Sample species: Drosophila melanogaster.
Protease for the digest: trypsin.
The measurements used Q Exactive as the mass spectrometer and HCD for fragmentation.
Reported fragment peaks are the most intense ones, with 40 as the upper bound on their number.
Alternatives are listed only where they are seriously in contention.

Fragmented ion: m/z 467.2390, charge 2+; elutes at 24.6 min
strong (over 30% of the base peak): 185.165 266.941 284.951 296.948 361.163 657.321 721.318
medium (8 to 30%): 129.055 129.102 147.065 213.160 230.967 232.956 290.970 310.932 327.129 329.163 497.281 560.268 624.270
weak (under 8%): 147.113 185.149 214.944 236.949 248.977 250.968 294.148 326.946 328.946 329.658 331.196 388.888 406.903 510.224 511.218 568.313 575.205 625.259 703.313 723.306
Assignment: VLPNDTM(+15.99)K - firm, 99%
Modifications: oxidation on M7; Theoretical neutral mass: 932.4637 Da; Mass error: -0.3 ppm; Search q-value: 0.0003; Measured neutral mass: 932.463 Da; Residues whose order the peaks leave open: V1-L2, D5-T6
Labelled peaks:
129.102,y1-H2O
147.113,y1
185.165,a2
213.160,b2
294.148,y2
327.129,internal-PND
329.163,y6-CH4SO²⁺
331.196,y3-CH4SO
361.163,y6²⁺
510.224,y4
560.268,y5-CH4SO
624.270,y5
657.321,y6-CH4SO
703.313,y6-H2O
721.318,y6